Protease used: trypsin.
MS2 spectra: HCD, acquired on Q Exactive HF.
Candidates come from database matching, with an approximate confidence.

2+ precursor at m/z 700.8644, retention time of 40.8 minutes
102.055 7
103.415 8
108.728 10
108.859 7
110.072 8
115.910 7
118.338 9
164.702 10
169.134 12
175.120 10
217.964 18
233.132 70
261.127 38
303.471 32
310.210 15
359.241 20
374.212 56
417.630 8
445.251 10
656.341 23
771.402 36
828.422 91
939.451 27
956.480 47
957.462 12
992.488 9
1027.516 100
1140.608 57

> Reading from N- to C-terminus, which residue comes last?
R = arginine.

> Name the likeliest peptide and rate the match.
M[Oxidation]ILAQGPEADAIR (99%)

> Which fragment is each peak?
mz,ion
102.055,immonium E
175.120,y1
233.132,a2
261.127,b2
359.241,y3
374.212,b3
445.251,b4
656.341,y6-H2O
771.402,y7
828.422,y8
939.451,y9-NH3
956.480,y9
1027.516,y10
1140.608,y11

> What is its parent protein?
FI19804p1 (CG10550-RB, I0E2K0), residues 406 to 418 (other genes whose proteins hold it: 1).

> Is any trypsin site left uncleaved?
No missed sites.

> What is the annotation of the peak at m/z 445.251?
m/z 445.251: b4, the first 4 residues (MILA), charge 1+.